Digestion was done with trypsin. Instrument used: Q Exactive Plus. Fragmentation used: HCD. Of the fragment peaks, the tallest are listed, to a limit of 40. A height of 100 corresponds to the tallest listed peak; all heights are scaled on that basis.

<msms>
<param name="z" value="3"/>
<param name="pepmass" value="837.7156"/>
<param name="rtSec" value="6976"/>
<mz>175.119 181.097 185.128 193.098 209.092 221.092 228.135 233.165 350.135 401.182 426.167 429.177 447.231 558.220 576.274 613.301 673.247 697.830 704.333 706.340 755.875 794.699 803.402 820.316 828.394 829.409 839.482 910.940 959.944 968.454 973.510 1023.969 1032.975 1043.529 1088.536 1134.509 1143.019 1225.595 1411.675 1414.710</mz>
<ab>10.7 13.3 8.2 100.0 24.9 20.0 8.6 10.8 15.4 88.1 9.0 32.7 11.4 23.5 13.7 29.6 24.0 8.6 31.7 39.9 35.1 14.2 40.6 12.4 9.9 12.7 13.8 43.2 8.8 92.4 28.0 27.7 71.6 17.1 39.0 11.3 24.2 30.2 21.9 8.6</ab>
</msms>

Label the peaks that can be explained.
y1 175.119; y4 447.231; y5 576.274; y6 704.333; y7 803.402; y9 973.510; y10 1088.536; y11 1225.595; y11++ 613.301; y12 1411.675; y12++ 706.340; y13++ 755.875; y15++ 910.940; y16++ 968.454; y17++ 1032.975; y19++ 1143.019; y20+++ 794.699; y12-NH3++ 697.830; y14-H2O++ 828.394; y16-NH3++ 959.944; y17-H2O++ 1023.969; y19-NH3++ 1134.509; b2-H2O 209.092; b4-H2O 429.177; b5-H2O 558.220; b6-H2O 673.247; b7-H2O 820.316; internal-GY-CO 193.098; internal-GY 221.092; internal-VQ 228.135; internal-GYE 350.135; internal-DFY 426.167

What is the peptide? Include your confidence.
EPGYEDFYVWHDGIVQENGTR (99%)